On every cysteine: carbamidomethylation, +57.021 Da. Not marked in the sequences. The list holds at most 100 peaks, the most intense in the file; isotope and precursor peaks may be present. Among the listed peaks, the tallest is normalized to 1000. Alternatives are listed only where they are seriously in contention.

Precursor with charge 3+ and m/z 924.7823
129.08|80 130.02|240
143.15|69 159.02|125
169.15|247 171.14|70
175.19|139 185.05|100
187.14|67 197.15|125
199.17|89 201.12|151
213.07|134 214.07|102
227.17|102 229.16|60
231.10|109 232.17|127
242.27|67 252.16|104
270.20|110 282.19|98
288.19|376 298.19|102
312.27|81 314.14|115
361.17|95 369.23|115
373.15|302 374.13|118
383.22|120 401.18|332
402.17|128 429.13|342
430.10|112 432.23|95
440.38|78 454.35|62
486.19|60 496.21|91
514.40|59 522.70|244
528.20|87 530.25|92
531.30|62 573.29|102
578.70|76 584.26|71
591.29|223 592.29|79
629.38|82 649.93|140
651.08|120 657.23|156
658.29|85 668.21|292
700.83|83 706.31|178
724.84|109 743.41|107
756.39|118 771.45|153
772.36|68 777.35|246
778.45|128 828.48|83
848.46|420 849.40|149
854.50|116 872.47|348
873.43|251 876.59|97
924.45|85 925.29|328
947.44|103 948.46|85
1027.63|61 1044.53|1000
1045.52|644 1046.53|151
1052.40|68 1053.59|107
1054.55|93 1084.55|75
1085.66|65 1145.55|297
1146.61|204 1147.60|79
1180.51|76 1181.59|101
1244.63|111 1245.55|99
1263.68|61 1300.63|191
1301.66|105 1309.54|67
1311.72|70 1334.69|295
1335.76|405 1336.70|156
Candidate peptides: {"LRDLSWTPDTDVEVTPVAADTEEGR": 0.99}
Modifications: none
Formula: C118H186N32O45
Calculated mass: 2771.3250 Da
Precursor mass error: +0.0 ppm
Bond coverage: 17 of 24
From protein: Threonine--tRNA ligase (thrS, A0QWG2)
Interpreted peaks: 175.19 is y1+, 232.17 is y2+, 361.17 is y3+, 591.29 is y5+, 706.31 is y6+, 777.35 is y7+, 848.46 is y8+, 947.44 is y9+, 1044.53 is y10+, 1145.55 is y11+, 1244.63 is y12+, 270.20 is b2+, 771.45 is b6+, 872.47 is b7+, 1084.55 is b9+, 1300.63 is b11+, 700.83 is b12++, 252.16 is b2-H2O+, 854.50 is b7-H2O+, 242.27 is a2+, 743.41 is a6+, 573.29 is y5-H2O+ or y11++, 159.02 is imm. W, 592.29 is y5+ isotope, 772.36 is b6+ isotope, 778.45 is y7+ isotope, 849.40 is y8+ isotope, 873.43 is b7+ isotope, 1045.52 is y10+ isotope, 1146.61 is y11+ isotope, 1245.55 is y12+ isotope, 1301.66 is b11+ isotope

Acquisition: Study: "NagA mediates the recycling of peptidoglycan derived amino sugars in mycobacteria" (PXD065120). The sample originates from Mycolicibacterium smegmatis. Sample conditions: material: whole cells; medium: Middlebrook 7H9; time: mid-exponential phase (OD600 0.8); genotype: nagA deletion mutant. Peptides were generated by digestion with trypsin. The instrument in this experiment was Orbitrap Fusion. MS2 resolution: low (0.5 m/z tolerance).